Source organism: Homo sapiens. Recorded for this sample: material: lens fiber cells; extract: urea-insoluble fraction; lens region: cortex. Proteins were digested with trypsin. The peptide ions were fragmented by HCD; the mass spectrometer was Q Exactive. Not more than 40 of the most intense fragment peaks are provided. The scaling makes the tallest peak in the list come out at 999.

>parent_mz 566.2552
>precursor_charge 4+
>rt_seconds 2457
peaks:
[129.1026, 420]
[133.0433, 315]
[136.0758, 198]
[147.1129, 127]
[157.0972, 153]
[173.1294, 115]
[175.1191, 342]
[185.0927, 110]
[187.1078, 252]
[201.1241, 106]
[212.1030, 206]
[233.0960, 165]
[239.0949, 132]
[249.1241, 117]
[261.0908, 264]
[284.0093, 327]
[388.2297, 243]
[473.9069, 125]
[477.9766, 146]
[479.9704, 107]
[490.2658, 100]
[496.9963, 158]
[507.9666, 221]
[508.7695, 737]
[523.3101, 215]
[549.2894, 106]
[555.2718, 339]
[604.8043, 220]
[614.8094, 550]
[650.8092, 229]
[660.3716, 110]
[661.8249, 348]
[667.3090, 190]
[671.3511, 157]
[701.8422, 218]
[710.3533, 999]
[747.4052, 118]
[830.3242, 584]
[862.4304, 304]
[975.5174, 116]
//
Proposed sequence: MEFTSSC[+57.0215]PNVSERSFDNVR [probable, 90%]
PTMs: carbamidomethylation on C7
Chemical formula: C93H144N28O34S2
Share of listed intensity explained: 36%
Protein match: Beta-crystallin A3 (CRYBA1, P05813)
Order not shown by the fragments: M1-E2, F3-C7, S11-D16, N17-V18
Explained peaks:
y(12)(2+) 710.3533
y(11)(2+) 661.8249
y(1) 175.1191
y(9)(2+) 555.2718
Imm-C(cam) 133.0433
b(2) 261.0908
y(3) 388.2297
y(10)(2+) 604.8043
y(12)-NH3(2+) 701.8422
a(2) 233.0960
y(12)(3+) 473.9069